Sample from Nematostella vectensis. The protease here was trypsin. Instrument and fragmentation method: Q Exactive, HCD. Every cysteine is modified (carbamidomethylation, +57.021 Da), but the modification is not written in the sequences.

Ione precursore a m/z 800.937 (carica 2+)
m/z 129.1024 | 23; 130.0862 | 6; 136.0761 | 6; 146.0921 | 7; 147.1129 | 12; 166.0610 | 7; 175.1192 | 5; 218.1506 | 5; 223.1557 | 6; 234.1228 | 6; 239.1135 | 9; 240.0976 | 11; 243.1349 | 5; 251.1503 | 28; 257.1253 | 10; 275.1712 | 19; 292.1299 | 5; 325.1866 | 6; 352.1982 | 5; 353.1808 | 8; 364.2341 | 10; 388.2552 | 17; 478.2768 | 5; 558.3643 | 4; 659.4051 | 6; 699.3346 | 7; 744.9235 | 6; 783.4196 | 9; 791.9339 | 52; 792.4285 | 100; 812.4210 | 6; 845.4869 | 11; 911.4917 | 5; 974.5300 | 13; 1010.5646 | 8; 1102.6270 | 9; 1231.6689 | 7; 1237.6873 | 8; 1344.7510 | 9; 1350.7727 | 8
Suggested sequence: QQLEKEWTAVLGAK
Confidence in the match: near certain, 99%
Other contenders: none found
Molecular formula: C72H117N19O22
Theoretical neutral mass: 1599.8621 Da
Intensity explained: 70%
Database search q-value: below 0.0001
Protein match: BRO1 domain-containing protein (NEMVEDRAFT_v1g181204, A7RRP2)
Location: 235-248
Stretches of unproven order: A9-V10
Assignments: y1-H2O 129.1024, y1-NH3 130.0862, y1 147.1129, y2 218.1506, b2-H2O 239.1135, b2-NH3 240.0976, int. LE 243.1349, b2 257.1253, y3 275.1712, b3-H2O 352.1982, b3-NH3 353.1808, y4 388.2552, y6 558.3643, y7 659.4051, precursor-H2O^2+ 791.9339, precursor-NH3^2+ 792.4285, y8 845.4869, y9 974.5300, y10 1102.6270, y11 1231.6689, y12 1344.7510